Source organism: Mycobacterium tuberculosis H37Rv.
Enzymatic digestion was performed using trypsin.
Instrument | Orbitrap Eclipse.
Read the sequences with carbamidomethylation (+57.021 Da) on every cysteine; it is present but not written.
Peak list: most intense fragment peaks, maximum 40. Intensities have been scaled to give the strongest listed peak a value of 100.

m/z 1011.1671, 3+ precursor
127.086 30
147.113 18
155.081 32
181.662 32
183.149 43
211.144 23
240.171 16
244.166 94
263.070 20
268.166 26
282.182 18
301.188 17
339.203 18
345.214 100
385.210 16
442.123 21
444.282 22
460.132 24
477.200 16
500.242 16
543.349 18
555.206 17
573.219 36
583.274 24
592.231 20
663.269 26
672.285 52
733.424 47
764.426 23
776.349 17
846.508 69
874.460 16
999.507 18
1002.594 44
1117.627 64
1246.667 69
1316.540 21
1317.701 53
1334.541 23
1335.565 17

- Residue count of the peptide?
  It contains 29 residues.

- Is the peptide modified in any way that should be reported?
  Yep: oxidation on M11 and oxidation to kynurenine on W24.

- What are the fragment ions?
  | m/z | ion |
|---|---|
| 147.113 | y1 |
| 244.166 | y2 |
| 345.214 | y3 |
| 444.282 | y4 |
| 543.349 | y5 |
| 733.424 | y6 |
| 846.508 | y7 |
| 1002.594 | y9 |
| 1117.627 | y10 |
| 1246.667 | y11 |
| 1317.701 | y12 |
| 764.426 | y14^2 |
| 460.132 | b5 |
| 573.219 | b6 |
| 672.285 | b7 |
| 1334.541 | b13 |
| 442.123 | b5-H2O |
| 555.206 | b6-H2O |
| 1316.540 | b13-H2O |
| 127.086 | int(GP-CO) |
| 155.081 | int(GP) |
| 183.149 | int(PL-CO) |
| 211.144 | int(PL) |
| 263.070 | int(M[+15.9949]D) |
| 268.166 | int(IGP) |
| 282.182 | int(PLA) |
| 339.203 | int(AIGP) |
| 385.210 | int(GDLV) |
| 477.200 | int(DTLM[+15.9949]) |
| 583.274 | int(PLAEDG) |

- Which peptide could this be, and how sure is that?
  DGDGDLVDTLM[+15.9949]DAIGPLAEDGVIW[+3.9949]VVTPK
Est. probability: 90%

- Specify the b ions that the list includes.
  b5, b6, b7 and b13.

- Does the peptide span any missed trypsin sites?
  No missed cleavages.

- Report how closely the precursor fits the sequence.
  m/z calculated: 1011.1654. Resulting error: +1.7 ppm.

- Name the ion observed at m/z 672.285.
  At m/z 672.285 the ion is b7, which denotes the first 7 residues (DGDGDLV), charge 1+.